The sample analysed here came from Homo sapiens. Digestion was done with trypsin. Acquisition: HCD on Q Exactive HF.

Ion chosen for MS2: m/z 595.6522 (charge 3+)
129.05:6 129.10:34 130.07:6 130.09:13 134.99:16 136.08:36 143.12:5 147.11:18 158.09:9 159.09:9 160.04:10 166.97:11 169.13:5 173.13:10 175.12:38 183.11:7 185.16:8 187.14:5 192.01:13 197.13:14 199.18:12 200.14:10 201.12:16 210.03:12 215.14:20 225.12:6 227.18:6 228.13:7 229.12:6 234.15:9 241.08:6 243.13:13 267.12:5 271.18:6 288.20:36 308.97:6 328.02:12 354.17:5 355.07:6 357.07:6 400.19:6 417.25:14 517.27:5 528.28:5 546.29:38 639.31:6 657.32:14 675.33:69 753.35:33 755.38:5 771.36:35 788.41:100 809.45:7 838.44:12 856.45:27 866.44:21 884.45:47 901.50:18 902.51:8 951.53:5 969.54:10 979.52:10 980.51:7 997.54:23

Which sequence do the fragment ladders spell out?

From precursor m/z 595.6522 and charge 3+, the neutral mass comes to 1783.935 Da.

y ladder (C-terminus first), start = water + proton (19.018):
y1 175.12: +156.10 = R
y2 288.20: +113.08 = L/I
y3 417.25: +129.05 = E
y4 546.29: +129.04 = E
y5 675.33: +129.04 = E
y6 788.41: +113.08 = L/I
y7 901.50: +113.09 = L/I
From the last y ion to the intact peptide (MH+): 883.44 = an unresolved gap

Take a proton (1.007) as the start and read the b series from the N-terminus:
b2 243.13: +242.12 = tentatively E + L/I, or K + N, order unknown
b4 528.28: +285.15 = tentatively E + R, or V + W, order unknown
b5 657.32: +129.04 = E
b6 771.36: +114.04 = N
b7 884.45: +113.09 = L/I
b8 997.54: +113.09 = L/I

These steps get as far as [242.12][285.15]ENLLLEEELR, leaving the gaps open. L stands for leucine or isoleucine, which have the same mass.

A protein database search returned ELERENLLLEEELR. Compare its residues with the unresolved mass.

242.12: EL, 242.127 by calculation
285.15: ER, 285.144 by calculation
The whole peptide comes to 1783.932 Da, against 1783.935 measured.

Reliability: confident
What each peak is: 175.12 y1; 288.20 y2; 417.25 y3; 546.29 y4; 675.33 y5; 788.41 y6; 901.50 y7; 243.13 b2; 528.28 b4; 657.32 b5; 771.36 b6; 884.45 b7; 997.54 b8; 158.09 y1-NH3; 271.18 y2-NH3; 225.12 b2-H2O; 354.17 b3-H2O; 639.31 b5-H2O; 753.35 b6-H2O; 866.44 b7-H2O; 979.52 b8-H2O; 980.51 b8-NH3; 215.14 a2; 856.45 a7; 969.54 a8; 199.18 int. LL-CO; 200.14 int. NL-CO; 227.18 int. LL; 228.13 int. NL; 400.19 int. REN